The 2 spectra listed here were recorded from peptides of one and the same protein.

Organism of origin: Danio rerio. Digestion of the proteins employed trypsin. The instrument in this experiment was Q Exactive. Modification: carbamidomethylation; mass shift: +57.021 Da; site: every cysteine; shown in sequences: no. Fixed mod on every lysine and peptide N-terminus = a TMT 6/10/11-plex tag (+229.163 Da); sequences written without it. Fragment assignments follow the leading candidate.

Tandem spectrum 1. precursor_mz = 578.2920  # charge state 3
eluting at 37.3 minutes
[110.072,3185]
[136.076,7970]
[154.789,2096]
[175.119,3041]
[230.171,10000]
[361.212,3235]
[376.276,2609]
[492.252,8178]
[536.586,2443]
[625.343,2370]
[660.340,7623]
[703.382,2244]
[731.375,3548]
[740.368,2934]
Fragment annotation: {"y1+ +R": 175.119, "y5+": 625.343, "y6+ +D": 740.368, "b1+ +M": 361.212, "b2+ +M": 492.252, "b4+ +PA": 660.340, "b5+ +A": 731.375, "a5+": 703.382, "H immonium": 110.072, "Y immonium": 136.076, "intact tag": 230.171}
Proposed peptide: MMPAAVYDAHELR
Confidence in the match: very high

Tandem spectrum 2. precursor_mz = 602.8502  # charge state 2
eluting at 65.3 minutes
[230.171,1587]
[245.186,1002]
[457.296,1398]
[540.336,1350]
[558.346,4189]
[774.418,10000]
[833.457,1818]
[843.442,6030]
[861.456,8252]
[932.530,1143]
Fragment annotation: {"y2+ +LI": 245.186, "b3+ +GLG": 457.296, "b4+ +T": 558.346, "b6+ +TD": 774.418, "b7+ +S": 861.456, "b4-H2O+": 540.336, "b7-H2O+": 843.442, "a7+": 833.457, "intact tag": 230.171}
Proposed peptide: GLGTTDSVLI
Confidence in the match: very high

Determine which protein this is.
Annexin A4 isoform X1 (anxa4, A0AC58GJ28).

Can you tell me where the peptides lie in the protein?
MMPAAVYDAHELR (86-98), GLGTTDSVLI (262-271).

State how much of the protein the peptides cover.
Coverage by residue: 23 of 321 (7%).